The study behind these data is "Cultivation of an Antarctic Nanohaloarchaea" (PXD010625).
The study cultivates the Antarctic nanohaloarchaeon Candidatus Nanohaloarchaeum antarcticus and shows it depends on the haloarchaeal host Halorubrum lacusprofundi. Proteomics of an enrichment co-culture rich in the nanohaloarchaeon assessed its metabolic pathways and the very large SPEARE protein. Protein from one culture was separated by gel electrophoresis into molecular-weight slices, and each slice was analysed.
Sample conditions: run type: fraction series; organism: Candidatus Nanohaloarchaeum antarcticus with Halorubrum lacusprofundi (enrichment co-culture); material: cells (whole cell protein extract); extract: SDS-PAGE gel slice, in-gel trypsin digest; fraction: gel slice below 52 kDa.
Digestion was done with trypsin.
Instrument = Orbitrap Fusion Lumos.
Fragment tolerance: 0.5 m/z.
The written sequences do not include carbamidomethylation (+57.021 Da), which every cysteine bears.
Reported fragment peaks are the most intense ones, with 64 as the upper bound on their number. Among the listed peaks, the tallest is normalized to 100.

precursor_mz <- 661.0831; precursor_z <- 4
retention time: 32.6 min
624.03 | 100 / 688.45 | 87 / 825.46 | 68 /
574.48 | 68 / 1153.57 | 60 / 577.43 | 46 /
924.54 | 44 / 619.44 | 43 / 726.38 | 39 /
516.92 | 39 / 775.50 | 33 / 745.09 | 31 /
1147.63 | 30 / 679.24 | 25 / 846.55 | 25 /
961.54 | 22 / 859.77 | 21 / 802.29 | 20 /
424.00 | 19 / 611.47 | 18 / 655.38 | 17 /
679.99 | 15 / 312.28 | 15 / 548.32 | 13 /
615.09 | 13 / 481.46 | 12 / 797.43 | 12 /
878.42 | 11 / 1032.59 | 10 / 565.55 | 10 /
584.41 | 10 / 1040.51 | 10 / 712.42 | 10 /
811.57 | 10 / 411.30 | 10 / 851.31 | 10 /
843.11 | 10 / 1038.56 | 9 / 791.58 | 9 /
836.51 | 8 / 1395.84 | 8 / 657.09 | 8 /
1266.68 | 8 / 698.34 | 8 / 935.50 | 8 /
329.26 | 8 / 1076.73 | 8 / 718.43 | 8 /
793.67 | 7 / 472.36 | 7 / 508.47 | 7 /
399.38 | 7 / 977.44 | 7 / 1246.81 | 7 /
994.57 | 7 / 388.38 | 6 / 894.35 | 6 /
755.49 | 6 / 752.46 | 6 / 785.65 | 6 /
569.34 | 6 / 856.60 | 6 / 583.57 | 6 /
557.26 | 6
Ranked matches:
1. IGFEHAAVVNDLEVDADAGVAHVHR, probability 99%
Formula: C115H177N35O37 | Calculated monoisotopic mass: 2640.3045 Da | Mass error: -0.4 ppm | Explained intensity: 78% | Bond coverage: 19 of 24 | Measured neutral mass: 2640.303 Da
Identified fragments: 312.28 [y2], 388.38 [y7 2+], 411.30 [y3], 424.00 [y8 2+], 481.46 [y9 2+], 516.92 [y10 2+], 548.32 [y4], 574.48 [y11 2+], 577.43 [b11 2+], 584.41 [b5], 615.09 [y12-H2O 2+], 619.44 [y5], 624.03 [y12 2+], 655.38 [b6], 688.45 [y13 2+], 718.43 [y6], 726.38 [b7], 745.09 [y14 2+], 775.50 [y7], 793.67 [y15-H2O 2+], 797.43 [a8], 802.29 [y15 2+], 825.46 [b8], 846.55 [y8], 859.77 [y16 2+], 924.54 [b9], 961.54 [y9], 1032.59 [y10], 1038.56 [b10], 1147.63 [y11], 1153.57 [b11], 1246.81 [y12], 1266.68 [b12], 1395.84 [b13]